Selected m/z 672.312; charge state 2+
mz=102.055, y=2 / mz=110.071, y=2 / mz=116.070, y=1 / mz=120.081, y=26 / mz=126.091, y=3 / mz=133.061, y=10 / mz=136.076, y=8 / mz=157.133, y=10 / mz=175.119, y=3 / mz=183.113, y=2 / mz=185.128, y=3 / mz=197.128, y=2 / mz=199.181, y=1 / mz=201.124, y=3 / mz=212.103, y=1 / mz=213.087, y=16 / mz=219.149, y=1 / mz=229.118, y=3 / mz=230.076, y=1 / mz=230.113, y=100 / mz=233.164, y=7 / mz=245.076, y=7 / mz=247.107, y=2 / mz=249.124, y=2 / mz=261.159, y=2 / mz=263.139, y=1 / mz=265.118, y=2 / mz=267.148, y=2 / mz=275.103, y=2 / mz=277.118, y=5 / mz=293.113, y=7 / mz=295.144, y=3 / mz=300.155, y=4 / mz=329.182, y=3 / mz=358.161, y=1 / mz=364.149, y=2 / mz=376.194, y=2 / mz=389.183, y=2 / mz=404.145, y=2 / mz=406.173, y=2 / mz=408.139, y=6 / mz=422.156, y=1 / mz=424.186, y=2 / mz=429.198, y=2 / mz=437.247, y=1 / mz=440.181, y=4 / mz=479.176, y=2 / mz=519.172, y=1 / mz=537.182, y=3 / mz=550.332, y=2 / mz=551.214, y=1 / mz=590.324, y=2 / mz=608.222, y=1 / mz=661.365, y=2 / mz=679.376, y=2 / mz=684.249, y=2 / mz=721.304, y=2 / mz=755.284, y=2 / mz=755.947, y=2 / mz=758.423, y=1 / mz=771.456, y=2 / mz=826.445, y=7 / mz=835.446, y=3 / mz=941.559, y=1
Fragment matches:
- 102.06: imm. E
- 120.08: imm. F
- 133.06: y1
- 136.08: imm. Y
- 157.13: a2
- 185.13: b2
- 197.13: int VP
- 201.12: int ID-CO
- 212.10: y2-H2O
- 213.09: y2-NH3
- 229.12: int ID
- 230.11: y2
- 245.08: int DE
- 249.12: int EF-CO
- 265.12: int EY-CO
- 267.15: int FF-CO
- 275.10: int EY-H2O
- 277.12: int EF
- 293.11: int EY
- 295.14: int FF
- 300.16: b3
- 329.18: y3
- 358.16: int IDE
- 404.15: int EYE-H2O
- 406.17: int EFF-H2O
- 408.14: int DEY
- 422.16: int EYE
- 424.19: int EFF
- 429.20: b4
- 440.18: int YEF
- 537.18: int DEYE
- 721.30: b6
Match: AIDEYEFFVPN (confidence 0.99)
Mods: none | Chemical formula: C64H86N12O20 | Monoisotopic mass: 1342.6081 Da | Explained intensity: 78% | Bonds covered: 7 of 10 | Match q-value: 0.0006 | Protein: Larval serum protein 1 beta chain (Lsp1beta, P11996) | Neutral mass: 1342.609 Da | Order not shown by the fragments: A1-I2, Y5-E6

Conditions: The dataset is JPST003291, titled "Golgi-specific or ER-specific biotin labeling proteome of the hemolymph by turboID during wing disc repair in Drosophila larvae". Source organism: Drosophila melanogaster. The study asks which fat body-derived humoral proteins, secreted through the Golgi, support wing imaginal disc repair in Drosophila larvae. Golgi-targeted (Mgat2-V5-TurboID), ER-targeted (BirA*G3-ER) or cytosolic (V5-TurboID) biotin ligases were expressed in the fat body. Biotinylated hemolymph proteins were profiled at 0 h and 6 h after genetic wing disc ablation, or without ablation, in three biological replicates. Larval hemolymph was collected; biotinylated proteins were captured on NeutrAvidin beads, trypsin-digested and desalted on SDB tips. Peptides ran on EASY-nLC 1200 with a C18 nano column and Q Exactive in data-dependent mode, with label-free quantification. Sample conditions: material: larval hemolymph; genotype: fat body Mgat2-V5-TurboID (Golgi-targeted); treatment: wing disc ablation. The digest was prepared with trypsin. Instrument and fragmentation method: Q Exactive, HCD.